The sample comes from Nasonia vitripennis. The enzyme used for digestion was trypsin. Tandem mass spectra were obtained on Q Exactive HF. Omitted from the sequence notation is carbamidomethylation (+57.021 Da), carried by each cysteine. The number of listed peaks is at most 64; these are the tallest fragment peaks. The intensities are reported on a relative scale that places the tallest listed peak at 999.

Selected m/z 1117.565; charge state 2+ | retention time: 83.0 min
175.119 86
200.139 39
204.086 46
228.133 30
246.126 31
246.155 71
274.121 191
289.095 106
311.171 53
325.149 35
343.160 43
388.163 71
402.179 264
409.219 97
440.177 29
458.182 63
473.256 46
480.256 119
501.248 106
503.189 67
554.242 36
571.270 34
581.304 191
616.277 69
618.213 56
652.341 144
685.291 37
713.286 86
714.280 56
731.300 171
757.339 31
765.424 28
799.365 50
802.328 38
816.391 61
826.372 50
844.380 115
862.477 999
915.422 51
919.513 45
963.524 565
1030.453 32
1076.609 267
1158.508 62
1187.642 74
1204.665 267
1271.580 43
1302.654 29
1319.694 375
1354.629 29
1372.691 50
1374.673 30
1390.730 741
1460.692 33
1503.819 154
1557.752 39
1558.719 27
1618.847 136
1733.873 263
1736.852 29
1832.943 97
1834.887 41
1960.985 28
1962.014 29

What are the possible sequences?
LCQVDDIADQLTPLATAYAR
Estimated probability: 99%

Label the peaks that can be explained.
- y1, 175.119
- internal QV-CO, 200.139
- internal QV, 228.133
- a2, 246.126
- y2, 246.155
- b2, 274.121
- internal CQ, 289.095
- internal QVD, 343.160
- internal CQV, 388.163
- b3, 402.179
- y3, 409.219
- a4, 473.256
- y4, 480.256
- b4, 501.248
- internal CQVD, 503.189
- y5, 581.304
- b5, 616.277
- y6, 652.341
- b6-H2O, 713.286
- b6-NH3, 714.280
- b6, 731.300
- y7, 765.424
- a7, 816.391
- b7-H2O, 826.372
- b7, 844.380
- y8, 862.477
- b8, 915.422
- y9, 963.524
- b9, 1030.453
- y10, 1076.609
- b10, 1158.508
- y11-NH3, 1187.642
- y11, 1204.665
- b11, 1271.580
- y12, 1319.694
- b12-H2O, 1354.629
- y13, 1390.730
- y14, 1503.819
- y15, 1618.847
- y16, 1733.873
- b16-H2O, 1736.852
- y17, 1832.943
- y18, 1960.985

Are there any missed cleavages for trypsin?
Zero.

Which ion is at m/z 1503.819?
It is y14 at m/z 1503.819: the last 14 residues (IADQLTPLATAYAR), charge 1+.

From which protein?
Bifunctional purine biosynthesis protein ATIC (100116524, A0A7M7IVY6), residues 287 to 306.